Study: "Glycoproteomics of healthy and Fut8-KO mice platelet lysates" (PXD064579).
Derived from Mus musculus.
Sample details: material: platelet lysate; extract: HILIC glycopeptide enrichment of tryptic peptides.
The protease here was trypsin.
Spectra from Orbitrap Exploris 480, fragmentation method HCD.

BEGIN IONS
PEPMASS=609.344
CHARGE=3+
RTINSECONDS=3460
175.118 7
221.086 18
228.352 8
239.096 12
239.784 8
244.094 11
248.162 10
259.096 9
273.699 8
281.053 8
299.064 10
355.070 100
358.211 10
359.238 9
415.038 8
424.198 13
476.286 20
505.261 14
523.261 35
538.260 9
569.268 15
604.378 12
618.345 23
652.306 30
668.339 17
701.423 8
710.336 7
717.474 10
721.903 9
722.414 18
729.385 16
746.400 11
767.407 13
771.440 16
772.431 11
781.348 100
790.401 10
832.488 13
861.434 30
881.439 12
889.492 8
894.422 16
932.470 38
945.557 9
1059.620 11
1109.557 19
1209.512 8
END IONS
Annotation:
ion	m/z
y1+	175.118
y4+	476.286
y5+	604.378
y6+	717.474
y6++	359.238
y7+	832.488
y8+	945.557
y9+	1059.620
b5+	569.268
b6+	668.339
b7+	767.407
b8+	881.439
b10+	1109.557
Ranked matches:
- ARPEDVVNLDLKSTLR (prob. 0.99)
PTMs: none
Calculated mass: 1825.0058 Da
Explained intensity: 21%
Taxon: Mus musculus
Observed mass: 1825.010 Da
Order taken from the database: A1-D5, S13-L15